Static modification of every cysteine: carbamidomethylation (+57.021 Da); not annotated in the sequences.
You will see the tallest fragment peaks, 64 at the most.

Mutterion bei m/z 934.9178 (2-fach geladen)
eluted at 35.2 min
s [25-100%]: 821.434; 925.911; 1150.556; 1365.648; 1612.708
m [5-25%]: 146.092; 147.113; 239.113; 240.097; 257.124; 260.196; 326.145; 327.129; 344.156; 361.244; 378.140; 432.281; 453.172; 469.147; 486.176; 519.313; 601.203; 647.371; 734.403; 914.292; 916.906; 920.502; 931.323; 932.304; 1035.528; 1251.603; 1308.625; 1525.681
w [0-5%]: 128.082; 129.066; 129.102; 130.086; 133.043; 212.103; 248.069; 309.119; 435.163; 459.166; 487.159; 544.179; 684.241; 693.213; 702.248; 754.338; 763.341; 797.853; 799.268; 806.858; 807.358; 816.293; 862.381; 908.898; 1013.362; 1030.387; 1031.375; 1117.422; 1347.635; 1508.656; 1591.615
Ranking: {"QQSCGGTDDVSSQSATLK": "99%"}
Mods: only the fixed ones
Chemical formula: C72H121N23O33S
Theoretical neutral mass: 1867.8218 Da
Mass error: -0.4 ppm
Backbone bonds with an ion: 16 of 17
From protein: Induced during hyphae development protein 1 (IHD1, Q5A8I8)
Location: 35-52
Measured neutral mass: 1867.821 Da
Order taken from the database: none
What each peak is:
m/z 129.10: y1-H2O
m/z 130.09: y1-NH3
m/z 133.04: immonium C(cam)
m/z 147.11: y1
m/z 239.11: b2-H2O
m/z 240.10: b2-NH3
m/z 248.07: internal-SC
m/z 257.12: b2
m/z 260.20: y2
m/z 326.15: b3-H2O
m/z 327.13: b3-NH3
m/z 344.16: b3
m/z 361.24: y3
m/z 432.28: y4
m/z 486.18: b4-H2O
m/z 487.16: b4-NH3
m/z 519.31: y5
m/z 544.18: b5-NH3
m/z 601.20: b6-NH3
m/z 647.37: y6
m/z 702.25: b7-NH3
m/z 734.40: y7
m/z 754.34: y15-H2O++
m/z 763.34: y15++
m/z 797.85: y16-H2O++
m/z 806.86: y16++
m/z 807.36: y16++ isotope
m/z 816.29: b8-H2O
m/z 821.43: y8
m/z 862.38: y17-NH3++
m/z 920.50: y9
m/z 925.91: prec-H2O++
m/z 931.32: b9-H2O
m/z 932.30: b9-NH3
m/z 1030.39: b10-H2O
m/z 1031.38: b10-NH3
m/z 1035.53: y10
m/z 1117.42: b11-H2O
m/z 1150.56: y11
m/z 1251.60: y12
m/z 1308.63: y13
m/z 1347.64: y14-H2O
m/z 1365.65: y14
m/z 1508.66: y15-NH3
m/z 1525.68: y15
m/z 1591.62: b16-H2O
m/z 1612.71: y16

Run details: The sample was taken from Candida albicans. Recorded for this sample: strain: SC5314; material: biofilm-derived extracellular vesicles; medium: RPMI 1640 with HEPES; time: 48 h biofilm growth. Digested with trypsin. Data were collected on Q Exactive HF.